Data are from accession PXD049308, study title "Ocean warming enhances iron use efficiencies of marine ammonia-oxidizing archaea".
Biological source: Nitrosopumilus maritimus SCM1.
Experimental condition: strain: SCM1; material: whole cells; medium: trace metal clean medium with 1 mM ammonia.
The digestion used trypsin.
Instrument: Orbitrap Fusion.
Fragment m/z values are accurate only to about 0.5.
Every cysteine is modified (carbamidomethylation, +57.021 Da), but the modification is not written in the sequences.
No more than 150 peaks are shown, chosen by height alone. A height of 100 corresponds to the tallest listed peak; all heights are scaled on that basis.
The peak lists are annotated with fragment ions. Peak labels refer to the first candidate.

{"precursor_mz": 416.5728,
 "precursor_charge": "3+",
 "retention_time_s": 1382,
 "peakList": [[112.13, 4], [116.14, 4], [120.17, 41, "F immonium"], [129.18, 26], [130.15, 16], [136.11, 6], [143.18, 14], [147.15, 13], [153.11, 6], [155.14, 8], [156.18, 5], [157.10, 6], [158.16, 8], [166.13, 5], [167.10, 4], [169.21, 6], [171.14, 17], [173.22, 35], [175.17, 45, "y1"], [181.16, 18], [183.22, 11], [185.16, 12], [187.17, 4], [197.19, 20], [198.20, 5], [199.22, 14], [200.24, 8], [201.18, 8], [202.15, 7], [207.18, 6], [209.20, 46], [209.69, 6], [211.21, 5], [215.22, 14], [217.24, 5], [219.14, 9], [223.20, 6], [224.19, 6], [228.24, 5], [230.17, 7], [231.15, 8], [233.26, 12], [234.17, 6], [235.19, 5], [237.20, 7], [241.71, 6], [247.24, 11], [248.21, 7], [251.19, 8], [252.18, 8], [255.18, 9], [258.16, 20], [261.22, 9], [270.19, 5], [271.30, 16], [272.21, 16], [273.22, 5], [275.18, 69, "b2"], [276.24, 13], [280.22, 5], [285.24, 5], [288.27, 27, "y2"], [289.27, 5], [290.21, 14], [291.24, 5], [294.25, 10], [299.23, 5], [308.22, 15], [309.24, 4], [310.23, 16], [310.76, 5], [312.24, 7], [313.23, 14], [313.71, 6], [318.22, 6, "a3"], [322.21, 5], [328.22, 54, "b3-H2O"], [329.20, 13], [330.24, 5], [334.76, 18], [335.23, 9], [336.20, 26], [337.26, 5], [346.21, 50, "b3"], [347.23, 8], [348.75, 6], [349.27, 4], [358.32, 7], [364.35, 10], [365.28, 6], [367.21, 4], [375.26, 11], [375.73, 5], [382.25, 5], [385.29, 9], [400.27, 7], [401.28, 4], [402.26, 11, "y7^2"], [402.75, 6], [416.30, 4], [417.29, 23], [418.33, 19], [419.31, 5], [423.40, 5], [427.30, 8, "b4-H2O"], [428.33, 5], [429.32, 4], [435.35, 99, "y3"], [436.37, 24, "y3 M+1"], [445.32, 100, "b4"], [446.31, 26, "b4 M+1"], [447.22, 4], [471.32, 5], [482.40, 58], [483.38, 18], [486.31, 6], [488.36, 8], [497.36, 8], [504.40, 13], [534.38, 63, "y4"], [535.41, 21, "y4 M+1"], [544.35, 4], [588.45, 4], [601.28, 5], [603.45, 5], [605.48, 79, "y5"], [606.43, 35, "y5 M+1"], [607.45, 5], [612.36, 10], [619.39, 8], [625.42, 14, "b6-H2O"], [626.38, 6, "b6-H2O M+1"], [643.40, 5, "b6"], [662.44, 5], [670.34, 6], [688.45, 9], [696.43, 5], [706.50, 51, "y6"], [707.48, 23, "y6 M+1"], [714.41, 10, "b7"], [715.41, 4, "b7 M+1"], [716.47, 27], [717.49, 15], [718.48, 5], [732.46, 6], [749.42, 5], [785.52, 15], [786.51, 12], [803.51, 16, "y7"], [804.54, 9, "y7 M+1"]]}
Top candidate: HHAVPTAVFLR
Reliability: high
Lower-ranked matches: none found
Elemental formula: C58H90N18O13; Precursor error: +2.5 ppm; Protein: Small ribosomal subunit protein eS4 (rps4e, A9A5I3); Residues whose order the peaks leave open: none